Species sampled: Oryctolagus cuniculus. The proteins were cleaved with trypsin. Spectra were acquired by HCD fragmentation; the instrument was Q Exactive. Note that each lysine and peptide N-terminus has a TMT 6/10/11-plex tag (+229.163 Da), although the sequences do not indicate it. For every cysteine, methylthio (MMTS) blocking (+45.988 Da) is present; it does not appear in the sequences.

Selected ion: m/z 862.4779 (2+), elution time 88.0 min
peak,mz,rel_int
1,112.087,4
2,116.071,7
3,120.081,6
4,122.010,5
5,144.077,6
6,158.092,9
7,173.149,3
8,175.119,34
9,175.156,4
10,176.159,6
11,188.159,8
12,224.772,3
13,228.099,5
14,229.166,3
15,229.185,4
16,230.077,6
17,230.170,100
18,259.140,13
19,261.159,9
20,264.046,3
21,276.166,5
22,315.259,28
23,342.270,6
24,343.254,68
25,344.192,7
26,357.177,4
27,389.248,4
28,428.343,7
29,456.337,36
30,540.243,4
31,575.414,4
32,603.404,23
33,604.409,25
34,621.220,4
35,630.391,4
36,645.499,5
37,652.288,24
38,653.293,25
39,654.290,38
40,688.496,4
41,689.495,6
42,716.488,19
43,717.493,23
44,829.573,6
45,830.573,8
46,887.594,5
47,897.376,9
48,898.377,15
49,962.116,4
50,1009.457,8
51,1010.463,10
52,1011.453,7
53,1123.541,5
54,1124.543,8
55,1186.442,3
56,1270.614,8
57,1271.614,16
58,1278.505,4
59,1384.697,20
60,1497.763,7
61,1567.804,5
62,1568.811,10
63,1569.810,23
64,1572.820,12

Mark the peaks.
y1 +R: 175.12
y2 +T: 276.17
y3 +I: 389.25
y6 +GGC: 652.29
b1 +L: 343.25
b2 +L: 456.34
b3 +F: 603.40
b4 +L: 716.49
b5 +L: 829.57
y1-NH3: 158.09
y2-NH3: 259.14
a1: 315.26
a2: 428.34
a3: 575.41
a4: 688.50
int DGG: 230.08
int GGC: 264.05
int LGAD: 357.18
imm(R-NH3): 112.09
imm(F): 120.08
tag ion: 230.17

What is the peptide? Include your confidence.
LLFLLGADGGCITR
Confidence: near certain, 99%

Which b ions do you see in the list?
b1, b2, b3, b4 and b5.

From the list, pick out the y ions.
y1, y2, y3 and y6.

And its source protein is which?
NADH-ubiquinone oxidoreductase 75 kDa subunit, mitochondrial (NDUFS1, G1T359), residues 544 to 557.